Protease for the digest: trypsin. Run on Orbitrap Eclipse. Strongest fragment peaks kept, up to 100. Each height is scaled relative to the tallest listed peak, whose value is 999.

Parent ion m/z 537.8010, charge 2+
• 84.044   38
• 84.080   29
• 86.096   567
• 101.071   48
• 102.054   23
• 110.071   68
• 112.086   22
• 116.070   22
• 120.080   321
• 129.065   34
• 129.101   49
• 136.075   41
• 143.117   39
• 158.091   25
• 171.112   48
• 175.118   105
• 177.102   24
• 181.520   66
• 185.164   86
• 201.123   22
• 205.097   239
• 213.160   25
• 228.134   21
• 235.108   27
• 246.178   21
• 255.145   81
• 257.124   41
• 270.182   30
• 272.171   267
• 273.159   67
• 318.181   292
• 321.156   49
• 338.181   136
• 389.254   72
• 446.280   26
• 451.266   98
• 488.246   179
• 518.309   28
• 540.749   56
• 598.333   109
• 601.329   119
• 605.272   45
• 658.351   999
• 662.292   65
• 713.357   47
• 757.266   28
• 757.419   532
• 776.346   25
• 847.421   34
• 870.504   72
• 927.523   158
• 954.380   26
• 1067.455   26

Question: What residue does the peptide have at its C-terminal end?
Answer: R (arginine).

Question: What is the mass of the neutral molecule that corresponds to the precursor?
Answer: The m/z less the proton mass (1.00728), all multiplied by 2, is 1073.587 Da.

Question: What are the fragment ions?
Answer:
* 175.12 = y1 +R
* 272.17 = y2 +P
* 488.25 = y4 +SE
* 601.33 = y5 +L
* 658.35 = y6 +G
* 757.42 = y7 +V
* 870.50 = y8 +L
* 927.52 = y9 +G
* 205.10 = b2 +FG
* 318.18 = b3 +L
* 158.09 = y1-NH3
* 255.15 = y2-NH3
* 177.10 = a2
* 143.12 = internal-GL-CO
* 171.11 = internal-GL
* 185.16 = internal-LV-CO
* 201.12 = internal-LS
* 213.16 = internal-LV
* 270.18 = internal-GLV
* 84.04 = imm(E-H2O)
* 86.10 = imm(L/I)
* 102.05 = imm(E)
* 112.09 = imm(R-NH3)
* 120.08 = imm(F)

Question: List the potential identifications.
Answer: FGLVGLSEPR
Match confidence: 99%
Likely interfering peptide: AGQLSSHHFDENLDFIYR (4+), giving b2 129.07, b3 257.12, y2 338.18, y3 451.27, y4 598.33, y5 713.36